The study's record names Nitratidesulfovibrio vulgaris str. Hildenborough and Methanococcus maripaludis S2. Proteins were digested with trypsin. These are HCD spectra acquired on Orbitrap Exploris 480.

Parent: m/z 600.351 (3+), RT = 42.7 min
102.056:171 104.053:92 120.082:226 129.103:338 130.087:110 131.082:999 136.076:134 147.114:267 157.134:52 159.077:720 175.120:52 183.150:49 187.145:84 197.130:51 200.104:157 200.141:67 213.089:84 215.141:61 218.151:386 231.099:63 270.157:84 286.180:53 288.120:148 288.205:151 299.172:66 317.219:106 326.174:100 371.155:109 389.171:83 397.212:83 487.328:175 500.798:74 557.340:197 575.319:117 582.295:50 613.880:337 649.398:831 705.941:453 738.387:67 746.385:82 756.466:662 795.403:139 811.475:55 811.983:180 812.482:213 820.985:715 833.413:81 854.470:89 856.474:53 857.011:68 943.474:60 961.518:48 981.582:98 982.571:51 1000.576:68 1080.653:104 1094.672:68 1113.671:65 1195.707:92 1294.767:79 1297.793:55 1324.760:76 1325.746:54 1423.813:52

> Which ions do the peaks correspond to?
a2 at 131.08; y12^2+ at 649.40; b2 at 159.08; y15^2+ at 820.99; y14^2+ at 756.47; y13^2+ at 705.94; y2 at 218.15; y1-H2O at 129.10; y11^2+ at 613.88; y1 at 147.11; y15-NH3^2+ at 812.48; y10^2+ at 557.34; y15-H2O^2+ at 811.98; y5 at 487.33; immonium E at 102.06; b3 at 288.12; y1-NH3 at 130.09; b4-H2O at 371.16; y3 at 317.22; internal ET-H2O at 213.09; internal TL-CO at 187.15; b4 at 389.17; y9^2+ at 500.80; y9 at 1000.58; y2-H2O at 200.14; y10 at 1113.67; internal ET at 231.10; internal TL at 215.14; y12 at 1297.79; internal TLA at 286.18; y9-H2O at 982.57; internal TL-H2O at 197.13

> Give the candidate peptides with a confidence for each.
#1 SAETLALLERLDGLVAK: 0.99

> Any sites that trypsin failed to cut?
The enzyme failed to cut after R10, giving a count of 1.

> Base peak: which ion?
m/z 131.082 is labelled a2, which refers to the first 2 residues (SA), charge 1+, minus CO.